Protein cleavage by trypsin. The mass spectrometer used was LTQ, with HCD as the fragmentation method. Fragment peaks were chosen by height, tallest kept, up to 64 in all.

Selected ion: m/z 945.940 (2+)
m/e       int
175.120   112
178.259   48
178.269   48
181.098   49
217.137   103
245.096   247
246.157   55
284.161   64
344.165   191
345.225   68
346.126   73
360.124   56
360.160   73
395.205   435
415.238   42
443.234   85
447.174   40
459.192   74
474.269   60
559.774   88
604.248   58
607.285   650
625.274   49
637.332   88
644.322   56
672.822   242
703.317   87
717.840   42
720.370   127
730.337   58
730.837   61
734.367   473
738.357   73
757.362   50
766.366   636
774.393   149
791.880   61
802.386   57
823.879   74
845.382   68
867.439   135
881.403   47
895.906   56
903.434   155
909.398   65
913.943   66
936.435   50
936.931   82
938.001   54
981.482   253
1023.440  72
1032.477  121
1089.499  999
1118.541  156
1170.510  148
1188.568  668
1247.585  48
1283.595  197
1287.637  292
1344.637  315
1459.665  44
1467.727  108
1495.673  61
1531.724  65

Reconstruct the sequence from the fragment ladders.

The precursor at m/z 945.940 with charge 2+ has a neutral mass of 1889.865 Da.

y ladder as read from the C-terminus, with water plus a proton (19.018) as the base:
y1 175.120: +156.102 = R
y2 246.157: +71.037 = A
y3 345.225: +99.068 = V
y4 474.269: +129.044 = E
y5 637.332: +163.063 = Y
y6 774.393: +137.061 = H
y7 903.434: +129.041 = E
y8 1032.477: +129.043 = E
y9 1089.499: +57.022 = G
y10 1188.568: +99.069 = V
y11 1287.637: +99.069 = V
y13 1531.724: +244.087 = a gap consistent with D + E, or M(+15.99) + P
Delta mass, final y ion to intact peptide (MH+): 359.15 = an open gap

b series | from N-terminus | start H+ (1.007):
b(n) 360.160: +359.153 = an open gap
b(n) 604.248: +244.088 = a gap consistent with D + E, or M(+15.99) + P
b(n) 703.317: +99.069 = V
b(n) 802.386: +99.069 = V

These steps get as far as <gap 359.153><gap 244.088>VVGEEHYEVAR, leaving the gaps open.

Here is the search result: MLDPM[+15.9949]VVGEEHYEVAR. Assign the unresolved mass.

MLD weighs 359.151, for the gap of 359.153.
PM[+15.9949] weighs 244.088, for the gap of 244.088.
The peptide's calculated mass is 1889.865 Da.

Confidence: 99%
Marked peaks: 1089.499 = y_9, 1188.568 = y_10, 766.366 = y_13^2+, 734.367 = y_13-CH4SO^2+, 1287.637 = y_11, 245.096 = internal PM[+15.9949], 344.165 = internal PM[+15.9949]V, 903.434 = y_7, 774.393 = y_6, 1032.477 = y_8, 175.120 = y_1, 1467.727 = y_13-CH4SO, 217.137 = a_2, 637.332 = y_5, 703.317 = b_6, 443.234 = internal PM[+15.9949]VV, 936.931 = p-H2O^2+, 823.879 = y_14^2+, 459.192 = internal DPM[+15.9949]V, 360.160 = b_3, 345.225 = y_3, 913.943 = p-CH4SO^2+, 1531.724 = y_13, 791.880 = y_14-CH4SO^2+, 474.269 = y_4, 604.248 = b_5, 802.386 = b_7, 644.322 = y_11^2+, 360.124 = internal DPM[+15.9949], 246.157 = y_2, 757.362 = y_6-NH3, 717.840 = y_12^2+
Another precursor seems to contribute: VTTEDPEHNFIPDYGR (2+), giving 395.205 = y_3, 607.285 = y_5, 720.370 = y_6, 867.439 = y_7, 909.398 = b_8, 981.482 = y_8, 1023.440 = b_9, 1118.541 = y_9, 1170.510 = b_10, 1247.585 = y_10, 1283.595 = b_11, 1344.637 = y_11, 1459.665 = y_12, 1495.673 = b_13